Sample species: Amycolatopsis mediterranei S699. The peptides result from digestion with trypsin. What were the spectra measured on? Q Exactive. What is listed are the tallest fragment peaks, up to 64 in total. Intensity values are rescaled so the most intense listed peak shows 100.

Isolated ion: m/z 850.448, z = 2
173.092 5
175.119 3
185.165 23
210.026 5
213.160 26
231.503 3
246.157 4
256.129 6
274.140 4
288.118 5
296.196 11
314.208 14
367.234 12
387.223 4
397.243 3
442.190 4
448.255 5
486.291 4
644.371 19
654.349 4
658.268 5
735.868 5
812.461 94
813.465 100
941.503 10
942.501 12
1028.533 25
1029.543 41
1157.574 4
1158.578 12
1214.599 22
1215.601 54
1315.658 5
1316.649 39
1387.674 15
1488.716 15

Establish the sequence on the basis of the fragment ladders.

A neutral mass of 1698.881 Da follows from the precursor at m/z 850.448 with charge 2+.

The y series is read from the C-terminus and starts from water plus a proton (19.018):
y1 175.119: +156.101 = R
y2 246.157: +71.038 = A
y4 448.255: +202.098 = a mass that would fit T + T
y6 644.371: +196.116 = a gap that fits P + V (order open)
y8 812.461: +168.090 = a gap that fits A + P (order open)
y9 941.503: +129.042 = E
y10 1028.533: +87.030 = S
y11 1157.574: +129.041 = E
y12 1214.599: +57.025 = G
y13 1315.658: +101.059 = T
Remaining mass between the last y ion and MH+: 384.23 = a stretch of undetermined residues

b series, read from the N-terminus, starting from a proton (1.007):
b2 213.160: +212.153 = a gap that fits L/I + V (order open)
b3 314.208: +101.048 = T
b5 486.291: +172.083 = a gap that fits A + T (order open)

Joining the ladders at b 314.208 and y 1315.658: 71.03 = A

That gives <212.153>TATGESE<168.090><196.116><202.098>AR; these steps do not settle the rest.

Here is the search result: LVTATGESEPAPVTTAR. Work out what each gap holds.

212.153: LV, 212.152 by calculation
168.090: PA, 168.090 by calculation
196.116: PV, 196.121 by calculation
202.098: TT, 202.095 by calculation
Total: 1698.879 Da calculated, 1698.881 Da from the precursor.

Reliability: very strong
Ion assignments: 173.092 (internal TA), 175.119 (y1), 185.165 (a2), 213.160 (b2), 246.157 (y2), 256.129 (internal TAT-H2O), 274.140 (internal TAT), 288.118 (internal TGE), 296.196 (b3-H2O), 314.208 (b3), 367.234 (b4-H2O), 448.255 (y4), 486.291 (b5), 644.371 (y6), 654.349 (b7-H2O), 812.461 (y8), 941.503 (y9), 942.501 (y9 isotope), 1028.533 (y10), 1157.574 (y11), 1214.599 (y12), 1315.658 (y13)